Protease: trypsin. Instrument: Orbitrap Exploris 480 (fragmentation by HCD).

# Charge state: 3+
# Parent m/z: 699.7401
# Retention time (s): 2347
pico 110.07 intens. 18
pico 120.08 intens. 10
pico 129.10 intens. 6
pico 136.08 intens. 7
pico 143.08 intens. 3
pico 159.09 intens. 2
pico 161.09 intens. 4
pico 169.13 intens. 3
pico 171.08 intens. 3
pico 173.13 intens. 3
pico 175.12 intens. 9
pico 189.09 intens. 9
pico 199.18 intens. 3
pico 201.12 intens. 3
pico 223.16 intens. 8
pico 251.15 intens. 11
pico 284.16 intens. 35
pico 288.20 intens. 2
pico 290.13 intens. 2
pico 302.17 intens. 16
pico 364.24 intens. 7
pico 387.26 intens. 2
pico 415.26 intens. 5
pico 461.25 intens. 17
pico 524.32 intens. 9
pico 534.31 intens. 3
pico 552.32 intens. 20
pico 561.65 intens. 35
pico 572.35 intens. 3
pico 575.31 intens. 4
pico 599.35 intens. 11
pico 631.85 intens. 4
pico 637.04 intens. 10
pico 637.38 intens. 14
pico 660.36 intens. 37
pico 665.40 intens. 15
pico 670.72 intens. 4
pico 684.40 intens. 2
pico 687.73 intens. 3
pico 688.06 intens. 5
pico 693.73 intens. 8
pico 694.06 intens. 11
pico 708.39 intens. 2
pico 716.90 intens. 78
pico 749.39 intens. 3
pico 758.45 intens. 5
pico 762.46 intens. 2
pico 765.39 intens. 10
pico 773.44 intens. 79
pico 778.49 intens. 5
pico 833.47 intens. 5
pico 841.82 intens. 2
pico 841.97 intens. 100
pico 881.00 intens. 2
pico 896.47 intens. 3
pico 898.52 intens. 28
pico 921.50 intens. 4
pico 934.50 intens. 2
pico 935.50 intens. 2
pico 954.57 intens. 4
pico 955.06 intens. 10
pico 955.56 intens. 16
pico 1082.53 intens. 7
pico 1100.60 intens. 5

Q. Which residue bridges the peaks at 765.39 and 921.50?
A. The two peaks differ by 156.11; this matches arginine (R), residue mass 156.10.

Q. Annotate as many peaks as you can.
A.
m/z 175.12: y1
m/z 765.39: y7
m/z 921.50: y8
m/z 461.25: y8^2+
m/z 575.31: y10^2+
m/z 631.85: y11^2+
m/z 660.36: y12^2+
m/z 716.90: y13^2+
m/z 773.44: y14^2+
m/z 841.97: y15^2+
m/z 898.52: y16^2+
m/z 599.35: y16^3+
m/z 955.06: y17^2+
m/z 637.04: y17^3+
m/z 670.72: y18^3+
m/z 189.09: b2
m/z 302.17: b3
m/z 415.26: b4
m/z 552.32: b5
m/z 665.40: b6
m/z 778.49: b7
m/z 708.39: y13-17^2+
m/z 833.47: y15-17^2+
m/z 171.08: b2-18
m/z 284.16: b3-18
m/z 534.31: b5-18
m/z 161.09: a2
m/z 387.26: a4
m/z 524.32: a5
m/z 693.73: prec-18^3+
m/z 694.06: prec-17^3+
m/z 223.16: int. LH-28
m/z 251.15: int. LH
m/z 364.24: int. LLH
m/z 110.07: immonium H
m/z 136.08: immonium Y
m/z 637.38: y17^3+ 13C
m/z 955.56: y17^2+ 13C

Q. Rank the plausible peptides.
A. STLLHILGLLDRPSSGVYR
How sure: confident, 99%